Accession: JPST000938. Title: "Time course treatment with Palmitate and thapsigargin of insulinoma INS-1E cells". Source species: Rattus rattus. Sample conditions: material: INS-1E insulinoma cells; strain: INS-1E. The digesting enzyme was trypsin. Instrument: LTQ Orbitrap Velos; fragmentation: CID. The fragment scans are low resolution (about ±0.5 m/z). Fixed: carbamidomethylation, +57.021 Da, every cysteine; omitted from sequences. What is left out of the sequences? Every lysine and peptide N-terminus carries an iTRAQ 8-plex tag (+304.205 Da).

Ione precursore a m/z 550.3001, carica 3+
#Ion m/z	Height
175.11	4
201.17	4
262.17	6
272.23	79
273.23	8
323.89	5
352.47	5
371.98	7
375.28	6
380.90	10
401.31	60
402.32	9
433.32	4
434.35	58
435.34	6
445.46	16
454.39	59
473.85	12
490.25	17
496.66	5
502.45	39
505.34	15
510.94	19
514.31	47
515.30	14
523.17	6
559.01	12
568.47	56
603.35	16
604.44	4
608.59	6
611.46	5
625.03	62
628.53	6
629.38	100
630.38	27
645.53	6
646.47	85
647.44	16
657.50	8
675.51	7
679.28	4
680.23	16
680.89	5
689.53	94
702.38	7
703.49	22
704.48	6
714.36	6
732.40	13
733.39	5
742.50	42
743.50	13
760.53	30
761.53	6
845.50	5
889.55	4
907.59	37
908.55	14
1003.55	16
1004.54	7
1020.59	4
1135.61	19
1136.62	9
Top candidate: EVIGGM[Oxidation]LDLEPR (secure, 99%)
Calculated mass: 1647.8809 Da
Precursor error: -1.4 ppm
Intensity explained: 88%
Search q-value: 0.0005
Precursor neutral mass: 1647.878 Da
Matched peaks: y1 = 175.11, y2 = 272.23, y3 = 401.31, y3^2 = 201.17, y4 = 514.31, y5 = 629.38, y6 = 742.50, y6^2 = 371.98, y8^2 = 473.85, y9 = 1003.55, y9^2 = 502.45, y10^2 = 559.01, y11^2 = 608.59, b1 = 434.35, b3 = 646.47, b4 = 703.49, b5 = 760.53, b5^2 = 380.90, b6 = 907.59, b6^2 = 454.39, b7 = 1020.59, b7^2 = 510.94, b8 = 1135.61, b8^2 = 568.47, b9^2 = 625.03, b10^2 = 689.53, y5-H2O = 611.46, b3-H2O = 628.53, a2 = 505.34, a4 = 675.51, y7^2 or b6-H2O^2 = 445.46, y3 M+1 = 402.32, b1 M+1 = 435.34, y4 M+1 = 515.30, y5 M+1 = 630.38, b3 M+1 = 647.44, b4 M+1 = 704.48, y6 M+1 = 743.50, b5 M+1 = 761.53, b6 M+1 = 908.55, y9 M+1 = 1004.54, b8 M+1 = 1136.62